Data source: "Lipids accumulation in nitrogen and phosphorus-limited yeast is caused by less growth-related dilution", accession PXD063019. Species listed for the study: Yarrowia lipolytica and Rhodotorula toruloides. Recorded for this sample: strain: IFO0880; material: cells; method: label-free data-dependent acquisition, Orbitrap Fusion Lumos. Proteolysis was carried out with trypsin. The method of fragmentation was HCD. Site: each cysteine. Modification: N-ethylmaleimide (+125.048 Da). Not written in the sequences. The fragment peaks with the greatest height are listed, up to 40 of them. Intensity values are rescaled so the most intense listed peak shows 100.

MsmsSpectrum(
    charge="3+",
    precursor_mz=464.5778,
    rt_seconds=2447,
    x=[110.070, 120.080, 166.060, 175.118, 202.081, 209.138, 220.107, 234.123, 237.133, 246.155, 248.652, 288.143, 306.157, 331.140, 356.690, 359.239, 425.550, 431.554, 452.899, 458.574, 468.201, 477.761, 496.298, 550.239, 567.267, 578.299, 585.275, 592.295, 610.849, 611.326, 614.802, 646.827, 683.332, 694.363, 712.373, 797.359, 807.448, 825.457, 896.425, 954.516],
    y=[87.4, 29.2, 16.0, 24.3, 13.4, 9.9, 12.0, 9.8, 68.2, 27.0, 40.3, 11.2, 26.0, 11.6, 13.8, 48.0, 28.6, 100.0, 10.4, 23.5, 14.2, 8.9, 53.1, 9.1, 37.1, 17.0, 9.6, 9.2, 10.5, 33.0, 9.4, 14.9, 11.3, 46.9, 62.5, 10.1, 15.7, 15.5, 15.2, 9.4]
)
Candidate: no peptide assigned
Measured neutral mass: 1390.712 Da